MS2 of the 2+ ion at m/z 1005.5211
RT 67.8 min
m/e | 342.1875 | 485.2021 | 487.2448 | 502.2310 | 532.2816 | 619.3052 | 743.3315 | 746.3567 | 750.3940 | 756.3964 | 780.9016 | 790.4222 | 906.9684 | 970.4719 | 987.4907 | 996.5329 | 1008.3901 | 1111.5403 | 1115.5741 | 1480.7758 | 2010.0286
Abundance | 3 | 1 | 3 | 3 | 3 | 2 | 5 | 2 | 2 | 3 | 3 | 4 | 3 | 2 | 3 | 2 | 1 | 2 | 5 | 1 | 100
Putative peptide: IGFDVSLYKNINDGEAVR, 0.60; alternatively another sequence or form, 0.40
Measured neutral mass: 2009.028 Da
Peak labels: 532.2816 is b5, 619.3052 is b6, 743.3315 is y7-NH3, 780.9016 is y14-NH3^2, 970.4719 is y9-NH3, 987.4907 is y9, 1115.5741 is y10, 2010.0286 is parent

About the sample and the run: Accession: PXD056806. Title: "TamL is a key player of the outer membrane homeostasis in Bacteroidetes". The origin of the sample is Flavobacterium johnsoniae. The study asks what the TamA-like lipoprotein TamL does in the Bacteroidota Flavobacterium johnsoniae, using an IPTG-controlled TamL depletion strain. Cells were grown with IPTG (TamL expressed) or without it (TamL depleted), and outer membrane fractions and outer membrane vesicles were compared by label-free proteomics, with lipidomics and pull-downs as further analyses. Recorded for this sample: medium: CYE medium. Protein cleavage by trypsin. Measured on timsTOF Pro.